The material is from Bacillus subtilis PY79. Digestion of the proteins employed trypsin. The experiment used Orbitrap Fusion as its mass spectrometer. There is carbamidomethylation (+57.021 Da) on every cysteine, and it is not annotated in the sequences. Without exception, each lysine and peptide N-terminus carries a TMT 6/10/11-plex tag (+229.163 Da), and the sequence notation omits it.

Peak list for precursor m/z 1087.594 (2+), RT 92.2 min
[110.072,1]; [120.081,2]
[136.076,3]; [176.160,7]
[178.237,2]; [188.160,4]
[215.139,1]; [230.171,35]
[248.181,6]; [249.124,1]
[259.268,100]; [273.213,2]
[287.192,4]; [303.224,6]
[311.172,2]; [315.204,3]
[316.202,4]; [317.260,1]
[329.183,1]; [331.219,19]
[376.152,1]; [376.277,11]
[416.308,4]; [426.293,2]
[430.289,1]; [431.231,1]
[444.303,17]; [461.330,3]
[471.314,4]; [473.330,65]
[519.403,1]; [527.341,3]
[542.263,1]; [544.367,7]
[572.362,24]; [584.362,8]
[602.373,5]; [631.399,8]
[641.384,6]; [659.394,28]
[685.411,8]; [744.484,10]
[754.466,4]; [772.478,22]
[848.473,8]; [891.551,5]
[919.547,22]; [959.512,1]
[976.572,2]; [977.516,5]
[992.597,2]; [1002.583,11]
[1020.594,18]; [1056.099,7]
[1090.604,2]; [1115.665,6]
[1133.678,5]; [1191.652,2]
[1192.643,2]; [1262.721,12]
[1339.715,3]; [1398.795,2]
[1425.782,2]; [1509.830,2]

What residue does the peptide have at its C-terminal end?
That is lysine (K).

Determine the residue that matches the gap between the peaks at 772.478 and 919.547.
Gap 147.069: phenylalanine (F), residue mass 147.068.

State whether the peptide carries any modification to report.
Yes, as follows: oxidation on M11.

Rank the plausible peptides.
1. TLQSLFTIEYM(ox)EPK | confident

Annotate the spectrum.
y2 473.330; intact tag 230.171; b4 659.394; b3 572.362; b5 772.478; b6 919.547; b1 331.219; b7 1020.594; b2 444.303; b9 1262.721; y1 376.277; b7-H2O 1002.583; a5 744.484; y4-CH4SO 685.411; a4 631.399; y5-CH4SO 848.473; y3-H2O 584.362; a3 544.367; b4-H2O 641.384; b8-H2O 1115.665; a1 303.224; a6 891.551; b8 1133.678; y3 602.373; y6-CH4SO 977.516; a2 416.308; b5-H2O 754.466; imm Y 136.076; b10 1425.782; b2-H2O 426.293; imm F 120.081; y7-CH4SO 1090.604; a7 992.597; y8-CH4SO 1191.652; int(LQS-H2O) 311.172; int(TI) 215.139; int(FT) 249.124; int(LQS) 329.183